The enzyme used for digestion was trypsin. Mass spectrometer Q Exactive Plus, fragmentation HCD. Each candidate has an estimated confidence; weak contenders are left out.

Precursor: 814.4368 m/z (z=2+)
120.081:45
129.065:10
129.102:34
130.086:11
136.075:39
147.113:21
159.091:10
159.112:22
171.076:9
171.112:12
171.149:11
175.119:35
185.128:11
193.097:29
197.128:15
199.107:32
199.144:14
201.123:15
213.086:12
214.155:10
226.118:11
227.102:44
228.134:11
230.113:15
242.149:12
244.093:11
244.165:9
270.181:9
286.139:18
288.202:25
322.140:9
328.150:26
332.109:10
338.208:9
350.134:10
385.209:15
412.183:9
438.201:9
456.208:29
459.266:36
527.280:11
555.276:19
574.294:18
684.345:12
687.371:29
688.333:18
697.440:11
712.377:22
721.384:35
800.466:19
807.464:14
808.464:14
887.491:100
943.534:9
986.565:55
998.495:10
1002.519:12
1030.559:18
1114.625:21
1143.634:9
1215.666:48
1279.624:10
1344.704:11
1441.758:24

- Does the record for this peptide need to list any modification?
  No.

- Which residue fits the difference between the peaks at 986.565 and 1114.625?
  Between the peaks lies a gap of 128.060, matching glutamine (Q), for which the residue mass is 128.059.

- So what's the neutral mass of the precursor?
  It is 1626.859 Da, since (m/z − 1.00728) × 2 gives that value.

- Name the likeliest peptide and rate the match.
  SVPETQVSILDNGLR
Estimated confidence: very high, 99%

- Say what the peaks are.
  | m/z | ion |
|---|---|
| 175.119 | y1 |
| 288.202 | y2 |
| 459.266 | y4 |
| 574.294 | y5 |
| 687.371 | y6 |
| 800.466 | y7 |
| 887.491 | y8 |
| 986.565 | y9 |
| 1114.625 | y10 |
| 1215.666 | y11 |
| 1344.704 | y12 |
| 1441.758 | y13 |
| 721.384 | y13^2+ |
| 712.377 | y13-H2O^2+ |
| 159.112 | a2 |
| 328.150 | internal-PET |
| 456.208 | internal-PETQ |
| 555.276 | internal-PETQV |

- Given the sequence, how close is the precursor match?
  Calc. m/z 814.4361, error +0.8 ppm.